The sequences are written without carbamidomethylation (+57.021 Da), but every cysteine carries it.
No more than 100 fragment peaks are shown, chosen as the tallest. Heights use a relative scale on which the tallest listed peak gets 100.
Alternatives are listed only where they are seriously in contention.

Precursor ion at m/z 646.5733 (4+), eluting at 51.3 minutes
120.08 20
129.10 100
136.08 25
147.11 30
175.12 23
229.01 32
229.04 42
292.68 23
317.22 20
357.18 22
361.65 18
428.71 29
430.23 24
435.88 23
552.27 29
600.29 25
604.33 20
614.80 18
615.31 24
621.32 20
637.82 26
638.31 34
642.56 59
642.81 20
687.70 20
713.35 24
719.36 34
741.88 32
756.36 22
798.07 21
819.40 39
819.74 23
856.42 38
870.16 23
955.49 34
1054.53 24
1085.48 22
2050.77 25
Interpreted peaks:
147.11,y_1
317.22,y_3
604.33,y_6
719.36,y_7
856.42,y_8
428.71,y_8++
955.49,y_9
713.35,b_7
357.18,b_7++
600.29,b_11++
756.36,b_21+++
129.10,y_1-H2O
1085.48,b_10-NH3
Top candidate: KSSSSVHLM(+15.99)EPQTTVVHN(+0.98)ATDGIK
Assignment confidence: fair
Other candidates: KSSSSVHLMEP(+15.99)QTTVVHN(+0.98)ATDGIK (speculative)
The fragments leave the site open.
Protein: Isoform 5 of Calcium/calmodulin-dependent protein kinase type II subunit gamma (CAMK2G, Q13555-5)
Location: 354-377

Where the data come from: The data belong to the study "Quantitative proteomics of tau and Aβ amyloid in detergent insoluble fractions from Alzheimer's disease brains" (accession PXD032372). Species of origin: Homo sapiens. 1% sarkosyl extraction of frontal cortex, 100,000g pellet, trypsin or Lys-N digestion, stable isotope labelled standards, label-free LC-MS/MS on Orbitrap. Sample conditions: material: frontal cortex; clinical group: Alzheimer's disease. Digestion enzyme: trypsin. The mass spectrometer used was Orbitrap Eclipse, with HCD as the fragmentation method.